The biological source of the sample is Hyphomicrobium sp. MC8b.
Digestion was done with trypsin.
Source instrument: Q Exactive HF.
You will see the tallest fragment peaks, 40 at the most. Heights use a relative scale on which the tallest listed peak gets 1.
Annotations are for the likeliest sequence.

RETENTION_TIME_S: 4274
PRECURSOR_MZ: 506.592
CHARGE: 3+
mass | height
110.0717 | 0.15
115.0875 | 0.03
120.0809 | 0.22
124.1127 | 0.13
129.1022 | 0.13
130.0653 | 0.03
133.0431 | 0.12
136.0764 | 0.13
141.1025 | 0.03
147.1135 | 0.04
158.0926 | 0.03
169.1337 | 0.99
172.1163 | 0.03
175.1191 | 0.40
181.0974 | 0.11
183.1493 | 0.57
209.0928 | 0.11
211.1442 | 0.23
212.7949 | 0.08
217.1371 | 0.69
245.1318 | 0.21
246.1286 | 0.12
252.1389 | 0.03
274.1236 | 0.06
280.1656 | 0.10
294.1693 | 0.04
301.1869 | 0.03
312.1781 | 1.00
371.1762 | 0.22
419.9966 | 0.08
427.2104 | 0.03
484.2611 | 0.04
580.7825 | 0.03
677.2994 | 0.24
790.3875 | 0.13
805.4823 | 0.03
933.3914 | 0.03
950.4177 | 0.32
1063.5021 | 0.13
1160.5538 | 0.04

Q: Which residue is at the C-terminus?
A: That is arginine (R).

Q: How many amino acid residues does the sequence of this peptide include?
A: The peptide has 12 residues.

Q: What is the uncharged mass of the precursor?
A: 1516.754 Da, the result of (m/z minus 1.00728) times 3.

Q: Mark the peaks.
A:
175.1191 y1
312.1781 y2
427.2104 y3
677.2994 y5
790.3875 y6
950.4177 y7
1063.5021 y8
1160.5538 y9
580.7825 y9 2+
245.1318 b2
158.0926 y1-NH3
294.1693 y2-H2O
933.3914 y7-NH3
217.1371 a2
183.1493 int(LP-CO)
211.1442 int(LP)
246.1286 int(LC[Carbamidomethyl]-CO)
274.1236 int(LC[Carbamidomethyl])
371.1762 int(PLC[Carbamidomethyl])
484.2611 int(LPLC[Carbamidomethyl])
110.0717 Imm-H
133.0431 Imm-C(cam)
136.0764 Imm-Y

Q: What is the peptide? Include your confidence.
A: LMLPLC[Carbamidomethyl]LSYDHR
Confidence: 0.99